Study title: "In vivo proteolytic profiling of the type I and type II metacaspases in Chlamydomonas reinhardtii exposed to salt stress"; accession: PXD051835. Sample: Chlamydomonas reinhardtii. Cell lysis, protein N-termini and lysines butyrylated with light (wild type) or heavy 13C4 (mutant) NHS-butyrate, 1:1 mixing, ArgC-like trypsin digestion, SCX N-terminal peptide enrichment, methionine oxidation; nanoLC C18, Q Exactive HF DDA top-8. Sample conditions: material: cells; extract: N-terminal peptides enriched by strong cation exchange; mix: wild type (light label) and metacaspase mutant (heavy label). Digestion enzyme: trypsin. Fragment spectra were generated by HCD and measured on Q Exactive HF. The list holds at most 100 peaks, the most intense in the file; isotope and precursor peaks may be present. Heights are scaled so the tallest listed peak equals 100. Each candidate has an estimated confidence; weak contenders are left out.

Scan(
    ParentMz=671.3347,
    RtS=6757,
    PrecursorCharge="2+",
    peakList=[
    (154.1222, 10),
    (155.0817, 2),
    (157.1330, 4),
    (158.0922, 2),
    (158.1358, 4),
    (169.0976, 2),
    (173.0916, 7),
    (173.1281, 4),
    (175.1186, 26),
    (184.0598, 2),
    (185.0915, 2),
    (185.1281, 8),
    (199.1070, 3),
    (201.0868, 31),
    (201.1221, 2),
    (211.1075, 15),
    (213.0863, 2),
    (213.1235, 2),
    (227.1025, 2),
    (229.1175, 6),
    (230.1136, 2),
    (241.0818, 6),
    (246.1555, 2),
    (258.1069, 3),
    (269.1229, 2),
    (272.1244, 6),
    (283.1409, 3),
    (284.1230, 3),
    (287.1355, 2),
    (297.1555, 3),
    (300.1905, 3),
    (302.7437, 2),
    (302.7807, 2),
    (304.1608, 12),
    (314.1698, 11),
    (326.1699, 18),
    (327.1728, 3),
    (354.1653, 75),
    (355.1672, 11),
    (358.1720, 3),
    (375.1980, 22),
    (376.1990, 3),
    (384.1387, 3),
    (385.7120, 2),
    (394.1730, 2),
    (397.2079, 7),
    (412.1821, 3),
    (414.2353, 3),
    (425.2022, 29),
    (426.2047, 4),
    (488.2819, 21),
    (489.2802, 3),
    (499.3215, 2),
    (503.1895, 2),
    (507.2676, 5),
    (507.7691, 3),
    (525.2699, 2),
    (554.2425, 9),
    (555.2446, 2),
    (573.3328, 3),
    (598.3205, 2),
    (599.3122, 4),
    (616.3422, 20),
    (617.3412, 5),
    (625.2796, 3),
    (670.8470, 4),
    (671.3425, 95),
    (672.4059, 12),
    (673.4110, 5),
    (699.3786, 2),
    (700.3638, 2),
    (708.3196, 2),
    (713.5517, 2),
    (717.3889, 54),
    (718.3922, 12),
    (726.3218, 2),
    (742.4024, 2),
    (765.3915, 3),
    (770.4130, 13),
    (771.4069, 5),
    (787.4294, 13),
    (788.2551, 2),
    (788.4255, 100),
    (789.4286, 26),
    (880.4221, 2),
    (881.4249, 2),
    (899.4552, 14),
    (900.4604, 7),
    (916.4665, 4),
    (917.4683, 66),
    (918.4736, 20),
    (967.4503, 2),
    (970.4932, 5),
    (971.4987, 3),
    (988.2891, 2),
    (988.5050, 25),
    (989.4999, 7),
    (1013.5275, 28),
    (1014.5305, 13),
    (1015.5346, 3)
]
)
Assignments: 175.12 is y1 +R; 304.16 is y2 +E; 375.20 is y3 +A; 488.28 is y4 +L; 616.34 is y5 +Q; 717.39 is y6 +T; 788.43 is y7 +A; 917.47 is y8 +E; 988.51 is y9 +A; 241.08 is b2 +(pyro)-QE; 354.17 is b3 +L; 425.20 is b4 +A; 554.24 is b5 +E; 625.28 is b6 +A; 158.09 is y1-NH3; 287.14 is y2-NH3; 358.17 is y3-NH3; 599.31 is y5-NH3; 699.38 is y6-H2O; 700.36 is y6-NH3; 770.41 is y7-H2O; 385.71 is y7-H2O++; 899.46 is y8-H2O; 970.49 is y9-H2O; 708.32 is b7-H2O; 213.09 is a2; 326.17 is a3; 397.21 is a4; 155.08 is int AT-H2O; 157.13 is int LA-CO; 173.09 is int AT; 185.13 is int LA; 201.09 is int AE; 230.11 is int TQ; 272.12 is int AEA; 314.17 is int ELA; 414.24 is int ATQL; 327.17 is a3 iso1; 355.17 is b3 iso1; 376.20 is y3 iso1; 426.20 is b4 iso1; 555.24 is b5 iso1; 617.34 is y5 iso1; 718.39 is y6 iso1; 789.43 is y7 iso1; 900.46 is y8-H2O iso1; 918.47 is y8 iso1; 971.50 is y9-H2O iso1; 989.50 is y9 iso1
Ranking:
#1 (pyro)-QELAEATQLAER (0.99)
Theoretical neutral mass: 1340.6572 Da
Error: -1.8 ppm
Backbone bonds with an ion: 10 of 11
Organism: Chlamydomonas reinhardtii
Precursor neutral mass: 1340.655 Da